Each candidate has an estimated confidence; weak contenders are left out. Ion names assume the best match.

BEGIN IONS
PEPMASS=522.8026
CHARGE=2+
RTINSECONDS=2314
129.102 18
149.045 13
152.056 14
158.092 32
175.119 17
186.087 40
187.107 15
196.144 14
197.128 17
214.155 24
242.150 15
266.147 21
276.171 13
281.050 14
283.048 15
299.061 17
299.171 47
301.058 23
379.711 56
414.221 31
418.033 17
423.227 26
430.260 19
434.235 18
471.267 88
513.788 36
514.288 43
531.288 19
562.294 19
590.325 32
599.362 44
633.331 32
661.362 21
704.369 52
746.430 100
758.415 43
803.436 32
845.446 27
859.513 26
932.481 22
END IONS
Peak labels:
158.092 → a2
175.119 → y1
186.087 → b2
276.171 → int FK
299.171 → b3
430.260 → y7^2
471.267 → y4
514.288 → parent-NH3^2
599.362 → y5
746.430 → y6
859.513 → y7
Proposed sequence: NALFKPQAR, probability 99%
Elemental formula: C47H77N15O12; Monoisotopic mass: 1043.5876 Da; Mass error: +2.9 ppm; Explained intensity: 40%; Cleavages seen: 5 of 8; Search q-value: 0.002; From protein: Clathrin heavy chain (CHLRE_02g101400v5, A0A2K3E2B8); Position in protein: 948-956; Organism: Chlamydomonas reinhardtii; Neutral mass: 1043.591 Da
Likely also present: QLVAAVNSSR (2+, m/z 522.79): b2 242.150, y5 562.294, y6 633.331, y7 704.369, y8 803.436

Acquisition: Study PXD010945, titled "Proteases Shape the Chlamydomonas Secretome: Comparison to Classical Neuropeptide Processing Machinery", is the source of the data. The analysed material came from Chlamydomonas reinhardtii. The sample: material: soluble secretome of mating gametes; extract: SDS-PAGE gel slice, tryptic digest. For digestion, trypsin was used. Note that the instrument was Orbitrap Fusion.